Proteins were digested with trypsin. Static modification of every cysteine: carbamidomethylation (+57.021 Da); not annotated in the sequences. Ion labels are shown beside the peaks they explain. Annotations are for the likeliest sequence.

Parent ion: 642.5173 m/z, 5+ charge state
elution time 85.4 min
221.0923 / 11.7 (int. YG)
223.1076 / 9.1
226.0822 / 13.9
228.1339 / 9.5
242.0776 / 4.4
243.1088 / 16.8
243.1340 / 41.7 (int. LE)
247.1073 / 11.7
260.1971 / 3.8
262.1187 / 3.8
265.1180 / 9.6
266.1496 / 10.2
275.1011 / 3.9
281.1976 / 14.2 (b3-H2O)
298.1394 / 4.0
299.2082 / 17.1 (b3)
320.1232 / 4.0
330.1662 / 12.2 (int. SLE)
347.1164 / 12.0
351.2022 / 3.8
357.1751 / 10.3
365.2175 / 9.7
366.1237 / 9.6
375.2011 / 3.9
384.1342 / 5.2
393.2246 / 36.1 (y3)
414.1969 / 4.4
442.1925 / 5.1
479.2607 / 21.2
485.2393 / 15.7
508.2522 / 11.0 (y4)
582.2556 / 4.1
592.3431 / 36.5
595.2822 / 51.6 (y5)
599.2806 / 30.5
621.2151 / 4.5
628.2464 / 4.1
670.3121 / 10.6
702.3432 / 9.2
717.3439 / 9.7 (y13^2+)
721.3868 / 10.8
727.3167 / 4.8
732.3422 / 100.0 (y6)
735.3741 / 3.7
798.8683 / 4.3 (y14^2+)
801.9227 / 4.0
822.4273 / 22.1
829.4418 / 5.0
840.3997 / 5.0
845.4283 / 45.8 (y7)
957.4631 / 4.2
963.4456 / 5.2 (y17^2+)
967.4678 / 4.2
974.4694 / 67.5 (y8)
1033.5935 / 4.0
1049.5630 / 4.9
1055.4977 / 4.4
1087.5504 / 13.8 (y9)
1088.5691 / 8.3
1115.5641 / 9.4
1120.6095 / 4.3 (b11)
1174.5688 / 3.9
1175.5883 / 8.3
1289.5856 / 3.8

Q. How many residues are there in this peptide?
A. Length: 29 residues.

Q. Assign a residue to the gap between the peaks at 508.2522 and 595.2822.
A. Spacing 87.0300 -> serine (S), residue mass 87.0320.

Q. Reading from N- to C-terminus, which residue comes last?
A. The residue is arginine (R).

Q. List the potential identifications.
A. GKLPAHTLSQSYSLEYGSDSIEIHSDAFR [99%]

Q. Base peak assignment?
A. Ion: y6. m/z: 732.3422. Corresponds to the last 6 residues (HSDAFR), charge 1+.